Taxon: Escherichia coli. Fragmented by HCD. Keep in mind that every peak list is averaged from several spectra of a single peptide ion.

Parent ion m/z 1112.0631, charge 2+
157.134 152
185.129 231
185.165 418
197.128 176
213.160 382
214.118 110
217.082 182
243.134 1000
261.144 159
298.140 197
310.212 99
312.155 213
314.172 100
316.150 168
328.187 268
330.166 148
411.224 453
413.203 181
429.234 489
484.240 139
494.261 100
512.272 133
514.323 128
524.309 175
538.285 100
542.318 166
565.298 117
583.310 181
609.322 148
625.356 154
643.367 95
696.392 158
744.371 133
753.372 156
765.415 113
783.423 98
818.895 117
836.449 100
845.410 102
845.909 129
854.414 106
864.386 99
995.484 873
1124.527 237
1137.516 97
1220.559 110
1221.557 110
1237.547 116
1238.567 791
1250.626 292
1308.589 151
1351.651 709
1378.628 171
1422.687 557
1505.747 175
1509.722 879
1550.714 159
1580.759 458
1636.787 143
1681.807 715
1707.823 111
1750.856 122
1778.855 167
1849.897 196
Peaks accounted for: 157.134 int. AL-CO; 185.129 int. AL; 185.165 a2; 213.160 b2; 214.118 int. AAA; 217.082 int. DT; 243.134 y2-H2O; 261.144 y2; 298.140 int. VDT-H2O; 312.155 int. DTL-H2O; 314.172 int. ALE; 316.150 int. VDT; 328.187 b3; 330.166 int. DTL; 411.224 b4-H2O; 429.234 b4; 514.323 a5; 524.309 b5-H2O; 542.318 b5; 625.356 b6-H2O; 643.367 b6; 696.392 b7-H2O; 783.423 b8-H2O; 1124.527 y11; 1220.559 y12-H2O; 1221.557 y12-H2O iso1; 1238.567 y12; 1250.626 b12; 1351.651 y13; 1422.687 y14; 1505.747 b15; 1509.722 y15; 1580.759 y16; 1636.787 b16; 1681.807 y17; 1707.823 b17; 1750.856 a18; 1778.855 b18; 1849.897 b19
Rank 1: IVDTLTASALNEPSAMAAALEL, carrying a sodium ion in place of a proton (+21.982 Da) at an undetermined site
Conf.: secure, 99%
From protein: Malonyl CoA-acyl carrier protein transacylase (fabD, P0AAI9); Species: Escherichia coli